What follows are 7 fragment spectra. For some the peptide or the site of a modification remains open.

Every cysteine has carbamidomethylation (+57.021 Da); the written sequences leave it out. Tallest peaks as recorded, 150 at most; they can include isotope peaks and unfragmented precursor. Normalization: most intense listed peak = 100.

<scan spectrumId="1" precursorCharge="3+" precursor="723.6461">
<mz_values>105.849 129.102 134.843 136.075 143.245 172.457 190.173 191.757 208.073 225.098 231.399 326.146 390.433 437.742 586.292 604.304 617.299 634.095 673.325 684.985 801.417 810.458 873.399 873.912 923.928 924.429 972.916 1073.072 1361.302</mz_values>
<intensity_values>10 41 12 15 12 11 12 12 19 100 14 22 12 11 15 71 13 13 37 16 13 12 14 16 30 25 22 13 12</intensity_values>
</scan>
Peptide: unknown
Neutral mass: 2167.916 Da

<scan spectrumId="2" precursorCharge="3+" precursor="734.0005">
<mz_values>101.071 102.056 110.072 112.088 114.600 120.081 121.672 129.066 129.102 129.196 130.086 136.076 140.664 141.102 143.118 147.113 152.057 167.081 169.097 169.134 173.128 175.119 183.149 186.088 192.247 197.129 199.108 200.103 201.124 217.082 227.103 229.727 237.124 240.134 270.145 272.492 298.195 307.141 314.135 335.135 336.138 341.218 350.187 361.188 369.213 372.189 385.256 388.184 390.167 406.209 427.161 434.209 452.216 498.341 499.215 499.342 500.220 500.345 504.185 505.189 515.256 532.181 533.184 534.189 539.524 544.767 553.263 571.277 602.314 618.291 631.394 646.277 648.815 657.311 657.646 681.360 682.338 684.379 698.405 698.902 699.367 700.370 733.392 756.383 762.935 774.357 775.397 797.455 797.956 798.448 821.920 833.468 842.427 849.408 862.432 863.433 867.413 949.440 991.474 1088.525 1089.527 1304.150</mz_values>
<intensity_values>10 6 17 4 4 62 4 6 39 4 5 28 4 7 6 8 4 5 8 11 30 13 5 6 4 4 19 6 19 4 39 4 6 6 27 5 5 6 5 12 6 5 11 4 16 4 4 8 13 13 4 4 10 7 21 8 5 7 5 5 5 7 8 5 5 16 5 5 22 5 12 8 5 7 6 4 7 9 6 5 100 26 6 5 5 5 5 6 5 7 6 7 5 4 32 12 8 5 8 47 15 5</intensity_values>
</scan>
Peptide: no reliable match
Neutral mass: 2198.980 Da

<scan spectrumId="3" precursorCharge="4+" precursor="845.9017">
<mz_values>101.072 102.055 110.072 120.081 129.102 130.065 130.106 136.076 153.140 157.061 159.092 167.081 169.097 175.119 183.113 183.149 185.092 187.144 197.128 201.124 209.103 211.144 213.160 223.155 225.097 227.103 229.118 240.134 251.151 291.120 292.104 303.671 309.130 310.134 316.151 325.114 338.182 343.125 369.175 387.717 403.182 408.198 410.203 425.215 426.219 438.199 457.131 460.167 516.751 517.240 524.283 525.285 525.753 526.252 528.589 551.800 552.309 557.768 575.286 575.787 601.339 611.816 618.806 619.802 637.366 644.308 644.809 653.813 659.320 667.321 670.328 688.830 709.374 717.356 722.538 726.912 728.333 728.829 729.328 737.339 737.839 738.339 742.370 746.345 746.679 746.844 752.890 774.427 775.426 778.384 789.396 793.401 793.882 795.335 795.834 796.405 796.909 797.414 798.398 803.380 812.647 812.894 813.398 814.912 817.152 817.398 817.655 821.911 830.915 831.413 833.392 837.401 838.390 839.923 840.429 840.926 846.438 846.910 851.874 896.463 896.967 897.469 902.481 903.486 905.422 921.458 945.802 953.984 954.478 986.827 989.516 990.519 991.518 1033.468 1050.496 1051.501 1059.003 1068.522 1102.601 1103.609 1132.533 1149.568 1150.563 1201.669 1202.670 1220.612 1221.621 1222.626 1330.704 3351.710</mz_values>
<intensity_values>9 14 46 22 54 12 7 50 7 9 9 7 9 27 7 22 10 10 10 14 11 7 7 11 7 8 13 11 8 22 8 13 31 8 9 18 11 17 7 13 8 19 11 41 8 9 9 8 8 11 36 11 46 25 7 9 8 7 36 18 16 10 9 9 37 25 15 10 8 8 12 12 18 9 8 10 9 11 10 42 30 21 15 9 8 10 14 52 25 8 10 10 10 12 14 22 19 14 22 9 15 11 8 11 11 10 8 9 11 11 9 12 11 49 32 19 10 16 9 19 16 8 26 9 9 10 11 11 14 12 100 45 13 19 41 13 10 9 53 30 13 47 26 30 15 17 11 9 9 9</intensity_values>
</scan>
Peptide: GNHVIRDEEVSS(+79.97)ADISSSSEVISQHLVSYR - 90% or GNHVIRDEEVS(+79.97)SADISSSSEVISQHLVSYR - 10%
The doubt is over which residue is modified.
Monoisotopic mass: 3379.5682 Da
Share of listed intensity explained: 63%
Organism: Homo sapiens
Neutral mass: 3379.578 Da
Residues whose order the peaks leave open: G1-H3, I5-E8, S12-A13
Fragment ions (first sequence): 175.119: y1 | 338.182: y2 | 425.215: y3 | 524.283: y4 | 637.366: y5 | 774.427: y6 | 387.717: y6++ | 902.481: y7 | 989.516: y8 | 1102.601: y9 | 551.800: y9++ | 1201.669: y10 | 601.339: y10++ | 1330.704: y11 | 709.374: y12++ | 752.890: y13++ | 796.405: y14++ | 839.923: y15++ | 896.463: y16++ | 953.984: y17++ | 309.130: b3 | 408.198: b4 | 921.458: b8 | 1050.496: b9 | 525.753: b9++ | 1149.568: b10 | 575.286: b10++ | 618.806: b11++ | 795.335: b14++ | 851.874: b15++ | 830.915: y15-H2O++ | 291.120: b3-H2O | 292.104: b3-NH3 | 1033.468: b9-NH3 | 516.751: b9-H2O++ | 517.240: b9-NH3++ | 1132.533: b10-NH3 | 688.830: b13-H3PO4++ | 746.345: b14-H3PO4++ | 183.113: int IS-H2O | 201.124: int IS | 213.160: int VI | 223.155: int HL-CO | 229.118: int EV | 251.151: int HL | 316.151: int EVS | 403.182: int DISS | 101.072: imm. Q | 102.055: imm. E | 110.072: imm. H | 136.076: imm. Y | 310.134: b3 iso1 | 426.219: y3 iso1 | 525.285: y4 iso1 | 526.252: b9++ iso1 | 552.309: y9++ iso1 | 575.787: b10++ iso1 | 746.844: b14-H3PO4++ iso1 | 775.426: y6 iso1 | 795.834: b14++ iso1 | 796.909: y14++ iso1 | 797.414: y14++ iso2 | 831.413: y15-H2O++ iso1 | 840.429: y15++ iso1 | 840.926: y15++ iso2 | 896.967: y16++ iso1 | 897.469: y16++ iso2 | 903.486: y7 iso1 | 954.478: y17++ iso1 | 990.519: y8 iso1 | 991.518: y8 iso2 | 1051.501: b9 iso1 | 1103.609: y9 iso1 | 1150.563: b10 iso1 | 1202.670: y10 iso1

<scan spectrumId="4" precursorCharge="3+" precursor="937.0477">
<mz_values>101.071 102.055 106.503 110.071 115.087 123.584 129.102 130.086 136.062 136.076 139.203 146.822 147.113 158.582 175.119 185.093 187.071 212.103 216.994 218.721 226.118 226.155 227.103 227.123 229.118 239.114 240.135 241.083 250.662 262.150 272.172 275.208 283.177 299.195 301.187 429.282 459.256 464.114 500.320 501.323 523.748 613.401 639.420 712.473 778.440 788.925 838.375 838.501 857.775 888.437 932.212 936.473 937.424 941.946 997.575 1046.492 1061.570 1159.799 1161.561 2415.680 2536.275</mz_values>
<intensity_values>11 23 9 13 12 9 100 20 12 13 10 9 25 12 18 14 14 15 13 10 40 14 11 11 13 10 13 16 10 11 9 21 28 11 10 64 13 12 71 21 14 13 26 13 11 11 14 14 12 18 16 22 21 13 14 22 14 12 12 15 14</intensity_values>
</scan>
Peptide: unassigned
Neutral mass: 2808.121 Da

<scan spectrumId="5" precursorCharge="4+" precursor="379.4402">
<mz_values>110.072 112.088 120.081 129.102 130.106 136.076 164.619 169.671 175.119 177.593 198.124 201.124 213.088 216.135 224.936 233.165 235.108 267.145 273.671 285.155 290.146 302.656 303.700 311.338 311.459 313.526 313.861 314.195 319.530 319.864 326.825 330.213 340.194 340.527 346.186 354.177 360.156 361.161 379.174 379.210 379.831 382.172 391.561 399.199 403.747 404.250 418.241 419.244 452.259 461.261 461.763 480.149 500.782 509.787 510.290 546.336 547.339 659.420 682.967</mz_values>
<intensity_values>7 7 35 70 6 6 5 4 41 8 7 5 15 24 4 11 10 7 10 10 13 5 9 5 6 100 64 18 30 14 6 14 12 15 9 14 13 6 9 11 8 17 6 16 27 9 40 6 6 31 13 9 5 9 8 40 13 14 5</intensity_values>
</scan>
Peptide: SKS(+79.97)NPDFLKKDR - 65% or S(+79.97)KSNPDFLKKDR - 30%
The doubt is over which residue is modified.
Organism: Homo sapiens
Neutral mass: 1513.732 Da
Fragment ions (first sequence): 175.119: y1 | 290.146: y2 | 418.241: y3 | 546.336: y4 | 273.671: y4++ | 659.420: y5 | 330.213: y5++ | 403.747: y6++ | 461.261: y7++ | 509.787: y8++ | 340.194: y8+++ | 216.135: b2 | 452.259: y7-H2O++ | 500.782: y8-H2O++ | 198.124: b2-H2O | 285.155: b3-H3PO4 | 399.199: b4-H3PO4 | 480.149: b4-NH3 | 213.088: int PD | 360.156: int PDF | 112.088: imm. R-NH3 | 120.081: imm. F | 340.527: y8+++ iso1 | 361.161: int PDF iso1 | 404.250: y6++ iso1 | 419.244: y3 iso1 | 461.763: y7++ iso1 | 510.290: y8++ iso1 | 547.339: y4 iso1

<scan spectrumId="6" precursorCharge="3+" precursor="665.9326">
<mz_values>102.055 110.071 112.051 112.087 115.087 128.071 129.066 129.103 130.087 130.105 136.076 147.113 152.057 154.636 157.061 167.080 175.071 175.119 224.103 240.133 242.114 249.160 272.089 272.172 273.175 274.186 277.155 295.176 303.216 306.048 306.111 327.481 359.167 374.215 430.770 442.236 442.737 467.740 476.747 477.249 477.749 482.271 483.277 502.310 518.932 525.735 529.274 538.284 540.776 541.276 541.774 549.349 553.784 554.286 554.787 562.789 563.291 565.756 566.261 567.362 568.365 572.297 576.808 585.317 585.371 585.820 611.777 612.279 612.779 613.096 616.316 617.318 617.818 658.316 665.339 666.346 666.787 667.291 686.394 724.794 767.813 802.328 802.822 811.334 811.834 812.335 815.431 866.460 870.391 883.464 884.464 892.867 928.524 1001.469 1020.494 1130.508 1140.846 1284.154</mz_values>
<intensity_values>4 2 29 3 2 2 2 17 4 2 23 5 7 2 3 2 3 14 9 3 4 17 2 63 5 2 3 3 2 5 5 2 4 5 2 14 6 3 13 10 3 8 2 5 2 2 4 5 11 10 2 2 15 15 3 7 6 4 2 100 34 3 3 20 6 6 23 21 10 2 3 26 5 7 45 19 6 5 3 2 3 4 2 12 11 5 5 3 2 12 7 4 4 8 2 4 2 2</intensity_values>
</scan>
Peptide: IYSSDSDEGS(+79.97)EEDKAQR - 95%
Monoisotopic mass: 1994.7742 Da
Share of listed intensity explained: 15%
Organism: Homo sapiens
Neutral mass: 1994.776 Da
Residues whose order the peaks leave open: I1-Y2, S3-D13, A15-Q16
Fragment ions: 175.119: y1 | 374.215: y3 | 502.310: y4 | 277.155: b2 | 1001.469: y9-H3PO4 | 1130.508: y10-H3PO4 | 565.756: y10-H3PO4++ | 767.813: y14-H3PO4++ | 811.334: y15-H3PO4++ | 892.867: y16-H3PO4++ | 249.160: a2 | 102.055: imm. E | 112.087: imm. R-NH3 | 136.076: imm. Y | 566.261: y10-H3PO4++ iso1 | 811.834: y15-H3PO4++ iso1 | 812.335: y15-H3PO4++ iso2

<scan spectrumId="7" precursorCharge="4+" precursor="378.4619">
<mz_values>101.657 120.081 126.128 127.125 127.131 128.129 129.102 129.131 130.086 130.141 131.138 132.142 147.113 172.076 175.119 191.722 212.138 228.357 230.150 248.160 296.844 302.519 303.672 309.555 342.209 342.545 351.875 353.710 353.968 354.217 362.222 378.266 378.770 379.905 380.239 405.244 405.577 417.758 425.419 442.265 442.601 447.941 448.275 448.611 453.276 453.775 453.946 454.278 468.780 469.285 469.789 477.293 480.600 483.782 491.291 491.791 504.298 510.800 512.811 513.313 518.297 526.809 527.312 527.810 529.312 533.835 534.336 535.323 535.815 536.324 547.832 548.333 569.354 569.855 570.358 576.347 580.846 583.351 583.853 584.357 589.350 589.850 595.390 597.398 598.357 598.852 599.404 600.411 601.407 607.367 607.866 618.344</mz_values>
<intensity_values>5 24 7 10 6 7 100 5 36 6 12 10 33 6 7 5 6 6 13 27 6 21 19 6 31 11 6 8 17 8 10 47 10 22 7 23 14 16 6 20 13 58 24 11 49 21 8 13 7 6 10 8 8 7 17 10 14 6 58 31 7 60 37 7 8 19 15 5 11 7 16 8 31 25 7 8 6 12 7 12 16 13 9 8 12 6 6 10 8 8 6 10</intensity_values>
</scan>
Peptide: AKRPNRLS(+79.97)FITK - 95%
Monoisotopic mass: 1509.8181 Da
Share of listed intensity explained: 30%
Organism: Homo sapiens
Neutral mass: 1509.818 Da
Residues whose order the peaks leave open: K2-R6, L7-I10
Fragment ions: 147.113: y1 | 248.160: y2 | 480.600: y11+++ | 362.222: b6++ | 129.102: y1-H2O | 130.086: y1-NH3 | 230.150: y2-H2O | 529.312: y9-H3PO4++ | 607.367: y10-H3PO4++ | 353.710: b6-NH3++ | 526.809: b9-H3PO4++ | 583.351: b10-H3PO4++ | 353.968: parent-H3PO4++++ | 120.081: imm. F | 354.217: parent-H3PO4++++ iso1 | 527.312: b9-H3PO4++ iso1 | 527.810: b9-H3PO4++ iso2 | 583.853: b10-H3PO4++ iso1 | 607.866: y10-H3PO4++ iso1

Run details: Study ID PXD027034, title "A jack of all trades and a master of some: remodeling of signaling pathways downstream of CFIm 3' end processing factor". This one is from Homo sapiens. Urea lysis, reduction and alkylation, Lys-C/trypsin digestion, C18 desalting, TMT 6-plex labelling, IMAC phosphopeptide enrichment; nano-LC C18 90 min gradient, Q Exactive HF, top-10 data-dependent acquisition. These spectra were measured on Q Exactive HF.